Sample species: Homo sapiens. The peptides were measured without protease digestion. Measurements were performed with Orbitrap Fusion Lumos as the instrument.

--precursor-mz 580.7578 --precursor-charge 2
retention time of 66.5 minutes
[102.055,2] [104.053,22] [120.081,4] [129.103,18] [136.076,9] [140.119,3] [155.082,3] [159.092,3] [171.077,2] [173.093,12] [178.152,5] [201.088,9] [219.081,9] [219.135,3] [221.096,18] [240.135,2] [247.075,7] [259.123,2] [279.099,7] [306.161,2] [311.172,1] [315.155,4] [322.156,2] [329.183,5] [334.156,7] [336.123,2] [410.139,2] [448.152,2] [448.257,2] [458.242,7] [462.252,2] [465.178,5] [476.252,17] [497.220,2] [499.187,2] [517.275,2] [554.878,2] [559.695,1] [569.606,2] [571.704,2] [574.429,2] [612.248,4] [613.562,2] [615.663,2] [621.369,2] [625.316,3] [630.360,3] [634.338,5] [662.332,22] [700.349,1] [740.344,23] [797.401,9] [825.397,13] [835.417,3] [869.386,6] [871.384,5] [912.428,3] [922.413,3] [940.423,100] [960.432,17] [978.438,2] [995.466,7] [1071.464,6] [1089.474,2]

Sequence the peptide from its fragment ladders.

Since the precursor at m/z 580.7578 has charge 2+, its neutral mass is 1159.501 Da.

y series read C-terminus first; origin at water plus a proton (19.018):
y2 221.096: +202.078 = maybe A + M, or C + V, or D + S, or T + T; order not shown
y3 336.123: +115.027 = D
y4 499.187: +163.064 = Y
y? 960.432: +461.245 = unidentified residues
y? 1089.474: +129.042 = E
Taking the last y ion from MH+ leaves 71.03 = A

The b-ion series, read from the N-terminus, with a start of 1.007 (one proton):
b2 201.088: +200.081 = maybe A + E, or C + P; order not shown
b3 329.183: +128.095 = K
b4 476.252: +147.069 = F
b5 662.332: +186.080 = W
b6 825.397: +163.065 = Y
b7 940.423: +115.026 = D
b8 1071.464: +131.041 = M
MH+ minus water minus the last b ion: 71.03 = A

The spectrum matches AEKFWYDMA, whose calculated mass is 1159.501 Da.

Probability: 99%
Explained peaks:
940.42,b7
662.33,b5
104.05,imm(M)
221.10,y2
960.43,y7
476.25,b4
825.40,b6
173.09,a2
136.08,imm(Y)
219.08,int. DM-CO
797.40,a6
201.09,b2
458.24,b4-H2O
247.08,int. DM
334.16,int. FW
279.10,int. YD
1071.46,b8
329.18,b3
634.34,a5
465.18,int. WYD
612.25,int. FWYD
120.08,imm(F)
912.43,a7
922.41,b7-H2O
625.32,int. KFWY
159.09,imm(W)
102.06,imm(E)
497.22,int. FWY
1089.47,y8
462.25,int. KFW
410.14,int. YDM
336.12,y3
306.16,int. FW-CO
448.26,a4
499.19,y4
311.17,b3-H2O